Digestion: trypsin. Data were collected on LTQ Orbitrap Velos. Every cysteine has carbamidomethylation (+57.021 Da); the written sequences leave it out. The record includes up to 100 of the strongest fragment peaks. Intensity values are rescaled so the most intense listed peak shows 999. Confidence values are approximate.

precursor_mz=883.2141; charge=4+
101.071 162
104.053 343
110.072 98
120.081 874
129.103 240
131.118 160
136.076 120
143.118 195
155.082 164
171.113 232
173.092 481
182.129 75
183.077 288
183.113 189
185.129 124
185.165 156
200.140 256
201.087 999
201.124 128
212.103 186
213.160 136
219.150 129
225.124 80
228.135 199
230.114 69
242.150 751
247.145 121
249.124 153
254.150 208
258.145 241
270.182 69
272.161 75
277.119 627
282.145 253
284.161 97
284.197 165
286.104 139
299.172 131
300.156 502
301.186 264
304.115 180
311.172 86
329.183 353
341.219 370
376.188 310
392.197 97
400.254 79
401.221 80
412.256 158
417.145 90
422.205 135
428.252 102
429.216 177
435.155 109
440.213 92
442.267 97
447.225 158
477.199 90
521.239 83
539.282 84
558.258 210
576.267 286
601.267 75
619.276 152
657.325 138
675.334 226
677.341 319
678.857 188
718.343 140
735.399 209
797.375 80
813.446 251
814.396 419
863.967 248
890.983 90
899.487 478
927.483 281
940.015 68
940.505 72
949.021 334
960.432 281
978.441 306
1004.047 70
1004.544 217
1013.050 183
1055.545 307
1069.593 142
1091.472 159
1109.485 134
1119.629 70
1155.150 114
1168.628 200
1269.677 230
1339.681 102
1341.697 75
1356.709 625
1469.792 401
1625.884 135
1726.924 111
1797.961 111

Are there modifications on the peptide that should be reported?
No.

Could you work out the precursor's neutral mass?
First m/z − 1.00728, then × 4: 3528.827 Da.

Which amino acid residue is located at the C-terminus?
Lysine, written K.

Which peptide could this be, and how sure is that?
EAVFEVSDTMIAVLQVATGVISTLQIHRENMK 99%

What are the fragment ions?
201.087 = b_2, 120.081 = imm F, 242.150 = LQ internal, 277.119 = FE internal, 1356.709 = y_11, 300.156 = b_3, 173.092 = a_2, 899.487 = y_16(2+), 814.396 = y_6, 1469.792 = y_12, 341.219 = VLQ internal, 329.183 = VATG internal, 104.053 = imm M, 949.021 = y_17(2+), 677.341 = y_5, 376.188 = VFE internal, 1055.545 = y_8, 978.441 = b_9, 183.077 = b_2-H2O, 576.267 = b_5, 927.483 = y_7, 960.432 = b_9-H2O, 200.140 = QV-CO internal, 282.145 = b_3-H2O, 813.446 = y_14(2+), 863.967 = y_15(2+), 258.145 = TGV internal, 129.103 = y_1-H2O, 171.113 = AV internal, 1269.677 = y_10, 675.334 = b_6, 1004.544 = y_18-NH3(2+), 558.258 = b_5-H2O, 735.399 = y_12(2+), 1168.628 = y_9, 228.135 = QV internal, 143.118 = AV-CO internal, 183.113 = IS-H2O internal, 678.857 = y_11(2+), 212.103 = ATG-H2O internal, 1013.050 = y_18(2+), 304.115 = SDT internal, 429.216 = b_4-H2O, 284.197 = IAV internal, 101.071 = imm Q, 1091.472 = b_10-H2O, 412.256 = AVLQ internal, 447.225 = b_4, 185.165 = VL-CO internal, 249.124 = FE-CO internal, 1069.593 = y_19(2+), 286.104 = SDT-H2O internal, 657.325 = b_6-H2O, 213.160 = VL internal, 1625.884 = y_14, 1109.485 = b_10, 299.172 = QVA internal, 219.150 = VF-CO internal, 201.124 = IS internal, 185.129 = IA internal, 247.145 = VF internal, 1726.924 = y_15, 1797.961 = y_16, 435.155 = SDTM internal, 1339.681 = y_11-NH3, 110.072 = imm H, 392.197 = y_3, 521.239 = y_4, 797.375 = y_6-NH3, 272.161 = a_3, 940.505 = y_17-NH3(2+), 1004.047 = y_18-H2O(2+), 270.182 = GVI internal, 230.114 = ATG internal, 940.015 = y_17-H2O(2+)